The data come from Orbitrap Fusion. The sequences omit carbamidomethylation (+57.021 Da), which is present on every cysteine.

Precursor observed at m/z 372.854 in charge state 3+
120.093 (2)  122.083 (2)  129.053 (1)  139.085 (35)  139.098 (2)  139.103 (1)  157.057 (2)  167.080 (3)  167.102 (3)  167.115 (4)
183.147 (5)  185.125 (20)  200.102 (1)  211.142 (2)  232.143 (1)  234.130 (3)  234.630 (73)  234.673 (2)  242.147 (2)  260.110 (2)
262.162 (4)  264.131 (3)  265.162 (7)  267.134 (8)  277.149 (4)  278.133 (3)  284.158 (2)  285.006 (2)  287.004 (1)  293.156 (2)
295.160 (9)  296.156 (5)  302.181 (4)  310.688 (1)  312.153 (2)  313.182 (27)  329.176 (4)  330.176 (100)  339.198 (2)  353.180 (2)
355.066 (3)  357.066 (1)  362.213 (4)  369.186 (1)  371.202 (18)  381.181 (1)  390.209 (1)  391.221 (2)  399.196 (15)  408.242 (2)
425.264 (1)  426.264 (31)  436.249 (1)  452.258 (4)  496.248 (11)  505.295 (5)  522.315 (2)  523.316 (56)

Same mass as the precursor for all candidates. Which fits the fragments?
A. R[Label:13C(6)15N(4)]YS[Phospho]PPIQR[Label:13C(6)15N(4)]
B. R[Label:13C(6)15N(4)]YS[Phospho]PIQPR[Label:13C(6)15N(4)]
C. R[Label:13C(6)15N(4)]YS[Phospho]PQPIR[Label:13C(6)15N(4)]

Candidate A. b and y ions matched: 7 for A, 5 for B and 5 for C.

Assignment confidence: secure, 99%
Assigned peaks:
- y1-H2O, 167.12
- internal PI-CO, 183.15
- y1, 185.13
- b3-H3PO4++, 200.10
- internal PI, 211.14
- internal IQ, 242.15
- y4++, 262.16
- y2-NH3, 296.16
- a2, 302.18
- y5++, 310.69
- y2, 313.18
- b2, 330.18
- internal PIQ, 339.20
- b3-H3PO4, 399.20
- y3, 426.26
- internal PPIQ, 436.25
- b4-H3PO4, 496.25
- y4, 523.32